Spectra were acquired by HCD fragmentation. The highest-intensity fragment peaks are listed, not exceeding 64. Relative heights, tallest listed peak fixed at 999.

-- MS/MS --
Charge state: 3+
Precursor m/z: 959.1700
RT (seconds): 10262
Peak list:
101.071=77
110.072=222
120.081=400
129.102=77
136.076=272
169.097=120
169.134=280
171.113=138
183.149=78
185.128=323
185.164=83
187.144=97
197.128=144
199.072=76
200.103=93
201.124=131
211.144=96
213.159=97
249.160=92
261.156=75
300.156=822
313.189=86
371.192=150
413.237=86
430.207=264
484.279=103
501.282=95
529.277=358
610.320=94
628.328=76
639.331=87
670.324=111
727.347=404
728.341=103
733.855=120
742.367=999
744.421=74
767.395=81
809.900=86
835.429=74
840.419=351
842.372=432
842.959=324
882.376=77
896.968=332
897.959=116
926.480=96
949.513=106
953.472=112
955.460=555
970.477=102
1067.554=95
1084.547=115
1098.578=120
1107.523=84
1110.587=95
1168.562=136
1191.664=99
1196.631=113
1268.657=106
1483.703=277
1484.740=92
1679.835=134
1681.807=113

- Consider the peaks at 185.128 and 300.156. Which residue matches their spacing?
  Difference 115.028, in line with aspartate (D) (residue mass 115.027).

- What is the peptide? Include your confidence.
  IADLAGNSEVILPVPAFNVIN[Deamidated]GGSHAGNK
How sure: near certain

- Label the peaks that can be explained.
  110.072 (Imm-H), 120.081 (Imm-F), 129.102 (y1-H2O), 169.097 (PA internal), 169.134 (PV-CO internal), 183.149 (LP-CO internal), 185.128 (b2), 185.164 (VI-CO internal), 197.128 (PV internal), 211.144 (LP internal), 213.159 (VI internal), 261.156 (y2), 300.156 (b3), 371.192 (ADLA internal), 413.237 (b4), 430.207 (PAFN internal), 484.279 (b5), 529.277 (PAFNV internal), 670.324 (y7), 727.347 (y8), 733.855 (y15-NH3^2+), 742.367 (b8), 840.419 (y17^2+), 842.372 (y9), 896.968 (y18^2+), 953.472 (b10-NH3), 955.460 (y10), 970.477 (b10), 1067.554 (y21^2+), 1168.562 (y12), 1196.631 (b12), 1483.703 (y15), 1679.835 (y17)

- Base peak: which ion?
  Identity of m/z 742.367: b8 - the first 8 residues (IADLAGNS), charge 1+.

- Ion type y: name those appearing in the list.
  y2, y7, y8, y9, y10, y12, y15, y17, y18 and y21.